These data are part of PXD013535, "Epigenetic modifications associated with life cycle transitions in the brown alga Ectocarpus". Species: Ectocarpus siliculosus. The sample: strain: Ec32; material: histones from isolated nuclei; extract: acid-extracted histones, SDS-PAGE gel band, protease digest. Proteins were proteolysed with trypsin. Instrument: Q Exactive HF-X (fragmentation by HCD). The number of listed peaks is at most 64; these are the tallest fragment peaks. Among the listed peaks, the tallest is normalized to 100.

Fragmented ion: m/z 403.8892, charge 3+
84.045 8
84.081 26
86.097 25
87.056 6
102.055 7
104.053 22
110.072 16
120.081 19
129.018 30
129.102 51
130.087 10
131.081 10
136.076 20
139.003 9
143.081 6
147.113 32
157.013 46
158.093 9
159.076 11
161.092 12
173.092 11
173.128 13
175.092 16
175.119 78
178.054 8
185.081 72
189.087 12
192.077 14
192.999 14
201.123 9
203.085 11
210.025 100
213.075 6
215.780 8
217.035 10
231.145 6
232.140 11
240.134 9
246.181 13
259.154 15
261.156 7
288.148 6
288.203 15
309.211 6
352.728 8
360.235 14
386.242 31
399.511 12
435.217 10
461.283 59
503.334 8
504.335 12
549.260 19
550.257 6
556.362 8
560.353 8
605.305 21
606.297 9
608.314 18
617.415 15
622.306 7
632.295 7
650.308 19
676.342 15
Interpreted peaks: 175.119 = y1 +R; 360.235 = y3 +GK; 461.283 = y4 +T; 231.145 = y4++; 560.353 = y5 +V; 259.154 = y7+++ +NT; 288.148 = b2 +RM; 435.217 = b3 +F; 549.260 = b4 +N; 650.308 = b5 +T; 158.093 = y1-NH3; 632.295 = b5-H2O; 386.242 = int. VTGK; 84.081 = K-NH3 immonium; 87.056 = N immonium; 104.053 = M immonium; 120.081 = F immonium
Matches:
  RMFNTVTGKR: 99%
Modified residues: none; Formula: C51H88N18O14S; Mass error: +0.8 ppm; Intensity explained: 31%; Cleavages seen: 7 of 9; Source protein: UDP-glucose 6-dehydrogenase (UGD, D7FGR7); Residues: 311-320; Precursor neutral mass: 1208.646 Da